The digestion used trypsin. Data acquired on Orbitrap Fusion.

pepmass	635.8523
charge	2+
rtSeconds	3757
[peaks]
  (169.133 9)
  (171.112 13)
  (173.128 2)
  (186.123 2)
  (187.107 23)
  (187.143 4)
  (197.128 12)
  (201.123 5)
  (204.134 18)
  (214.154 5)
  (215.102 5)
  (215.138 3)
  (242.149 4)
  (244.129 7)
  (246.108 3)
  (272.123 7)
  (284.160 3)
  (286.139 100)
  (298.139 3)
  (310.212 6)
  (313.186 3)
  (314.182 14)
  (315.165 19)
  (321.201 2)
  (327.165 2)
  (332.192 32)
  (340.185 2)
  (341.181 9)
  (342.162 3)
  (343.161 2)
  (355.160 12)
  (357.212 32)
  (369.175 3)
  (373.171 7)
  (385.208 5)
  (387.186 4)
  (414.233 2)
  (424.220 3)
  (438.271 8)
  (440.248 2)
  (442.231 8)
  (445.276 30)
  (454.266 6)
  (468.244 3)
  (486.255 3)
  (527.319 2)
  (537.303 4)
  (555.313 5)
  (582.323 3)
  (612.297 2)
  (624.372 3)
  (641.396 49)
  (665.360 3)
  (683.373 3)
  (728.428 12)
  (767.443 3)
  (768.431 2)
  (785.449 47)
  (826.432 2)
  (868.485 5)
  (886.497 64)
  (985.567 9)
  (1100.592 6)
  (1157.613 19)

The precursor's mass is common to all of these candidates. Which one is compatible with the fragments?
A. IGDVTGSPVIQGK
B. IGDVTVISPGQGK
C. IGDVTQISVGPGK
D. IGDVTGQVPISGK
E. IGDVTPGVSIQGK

Answer: A, IGDVTGSPVIQGK. Looking at matched b and y ions, we get 16 for A, 11 for B, 10 for C, 11 for D and 13 for E.

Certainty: 0.99
Assigned peaks: {"169.133": "PV-28 internal", "171.112": "b2", "173.128": "VT-28 internal", "186.123": "y2-18", "187.107": "y2-17", "197.128": "PV internal", "201.123": "VT internal", "204.134": "y2", "214.154": "IQ-28 internal", "215.102": "DV internal", "242.149": "IQ internal", "246.108": "TGS internal", "272.123": "GDV internal", "284.160": "SPV internal", "286.139": "b3", "310.212": "PVI internal", "314.182": "y3-18", "315.165": "y3-17", "321.201": "y6^2+", "332.192": "y3", "341.181": "GSPV internal", "343.161": "TGSP internal", "357.212": "a4", "373.171": "GDVT internal", "385.208": "b4", "438.271": "PVIQ internal", "445.276": "y4", "468.244": "b5-18", "486.255": "b5", "527.319": "y5-17", "612.297": "b7-18", "624.372": "y6-17", "641.396": "y6", "728.428": "y7", "767.443": "y8-18", "785.449": "y8", "826.432": "b9", "868.485": "y9-18", "886.497": "y9", "985.567": "y10", "1100.592": "y11", "1157.613": "y12"}